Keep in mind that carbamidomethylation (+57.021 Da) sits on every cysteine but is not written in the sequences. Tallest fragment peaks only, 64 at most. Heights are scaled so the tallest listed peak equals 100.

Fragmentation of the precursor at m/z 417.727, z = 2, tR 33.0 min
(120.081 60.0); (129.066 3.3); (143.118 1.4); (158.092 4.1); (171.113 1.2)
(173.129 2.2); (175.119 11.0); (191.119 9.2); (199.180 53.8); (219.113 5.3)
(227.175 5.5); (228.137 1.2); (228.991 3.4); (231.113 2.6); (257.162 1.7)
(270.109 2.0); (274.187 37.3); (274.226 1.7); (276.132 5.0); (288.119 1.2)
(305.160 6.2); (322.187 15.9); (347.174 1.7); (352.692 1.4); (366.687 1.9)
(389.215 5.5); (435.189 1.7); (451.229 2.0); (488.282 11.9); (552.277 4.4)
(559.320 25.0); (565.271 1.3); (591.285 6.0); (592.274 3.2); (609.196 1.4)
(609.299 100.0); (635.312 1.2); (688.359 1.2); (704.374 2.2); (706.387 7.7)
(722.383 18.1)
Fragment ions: 175.119 is y1 +R; 274.187 is y2 +V; 389.215 is y3 +D; 488.282 is y4 +V; 559.320 is y5 +A; 706.387 is y6 +F; 129.066 is b2 +GA; 276.132 is b3 +F; 347.174 is b4 +A; 158.092 is y1-NH3; 257.162 is y2-NH3; 143.118 is AV-CO internal; 171.113 is AV internal; 191.119 is AF-CO internal; 219.113 is AF internal; 120.081 is imm(F)
Possible identities:
  GAFAVDVR (very strong)
Formula: C37H59N11O11 | Calculated mass: 833.4396 Da | Explained intensity: 44% | Cleavages seen: 6 of 7 | Neutral mass: 833.439 Da | Residues the ladder does not order: G1-A2

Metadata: The sample: organism: Metallosphaera javensis and Candidatus Micrarchaeota ARM-1; material: whole cells; treatment: co-culture with symbiont ARM-1. The peptides come from proteins digested with trypsin. Precursors were fragmented using HCD; instrument: Orbitrap Exploris 480.